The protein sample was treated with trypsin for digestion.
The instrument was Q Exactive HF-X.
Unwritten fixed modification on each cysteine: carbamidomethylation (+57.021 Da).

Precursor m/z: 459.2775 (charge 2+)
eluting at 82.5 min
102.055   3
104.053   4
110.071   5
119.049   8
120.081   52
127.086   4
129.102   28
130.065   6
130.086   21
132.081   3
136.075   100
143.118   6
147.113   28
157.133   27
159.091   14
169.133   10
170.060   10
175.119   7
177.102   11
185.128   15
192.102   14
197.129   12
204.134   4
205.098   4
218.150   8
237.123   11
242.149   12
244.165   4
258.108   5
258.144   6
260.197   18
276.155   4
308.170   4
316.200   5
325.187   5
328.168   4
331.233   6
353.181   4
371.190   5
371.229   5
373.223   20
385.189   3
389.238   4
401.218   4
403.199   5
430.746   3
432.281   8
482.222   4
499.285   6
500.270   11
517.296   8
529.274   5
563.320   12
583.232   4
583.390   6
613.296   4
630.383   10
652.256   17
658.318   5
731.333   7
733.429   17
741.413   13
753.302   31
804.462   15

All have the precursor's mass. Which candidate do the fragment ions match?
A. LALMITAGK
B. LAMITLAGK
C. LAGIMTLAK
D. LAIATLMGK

Best fit: C
Count of matched b and y ions: 5 for A, 5 for B, 9 for C and 6 for D.

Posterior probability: 99%
Peaks accounted for: y1 147.113, y1-H2O 129.102, a2 157.133, y1-NH3 130.086, y7 733.429, y8 804.462, b2 185.128, y5 563.320, b3 242.149, y2 218.150, y4 432.281, y3 331.233, internal GIMT 403.199, imm(M) 104.053